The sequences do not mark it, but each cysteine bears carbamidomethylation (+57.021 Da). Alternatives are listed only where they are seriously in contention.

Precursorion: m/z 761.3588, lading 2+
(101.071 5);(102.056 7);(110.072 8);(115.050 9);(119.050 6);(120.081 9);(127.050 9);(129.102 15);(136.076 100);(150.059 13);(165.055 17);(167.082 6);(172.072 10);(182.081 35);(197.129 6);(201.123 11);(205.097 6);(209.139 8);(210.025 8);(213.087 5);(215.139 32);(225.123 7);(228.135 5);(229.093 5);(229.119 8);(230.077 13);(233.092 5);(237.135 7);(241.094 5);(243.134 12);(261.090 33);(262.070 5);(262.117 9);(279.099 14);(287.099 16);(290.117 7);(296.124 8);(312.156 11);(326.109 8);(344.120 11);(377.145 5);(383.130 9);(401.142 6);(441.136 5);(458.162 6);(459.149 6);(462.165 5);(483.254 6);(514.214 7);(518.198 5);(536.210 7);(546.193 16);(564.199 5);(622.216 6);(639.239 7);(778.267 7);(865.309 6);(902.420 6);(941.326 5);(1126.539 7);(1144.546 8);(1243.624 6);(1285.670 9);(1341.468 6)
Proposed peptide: ELSSDLQDKQVEM
Confidence: 90%
Modifications: none; Molecular formula: C62H104N16O26S; Calculated monoisotopic mass: 1520.7028 Da; Explained intensity: 24%; Bonds covered: 4 of 12; Stretches of unproven order: E1-L2, S3-Q10
Marked peaks:
101.07  imm Q
102.06  a1
150.06  y1
215.14  a2
225.12  b2-H2O
243.13  b2
261.09  y2-H2O
279.10  y2
312.16  b3-H2O
514.21  b5-H2O
1126.54  b10-H2O
1144.55  b10
1243.62  b11

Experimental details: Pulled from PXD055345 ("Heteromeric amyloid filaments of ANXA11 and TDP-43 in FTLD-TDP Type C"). The sample under study is from Homo sapiens. Conditions of this sample: material: prefrontal cortex, sarkosyl-insoluble filament extract; clinical group: FTLD-TDP type C; extract: sarkosyl-insoluble, chymotrypsin digest; fraction: 1. The protease used was chymotrypsin. Spectra from Q Exactive Plus, fragmentation method HCD.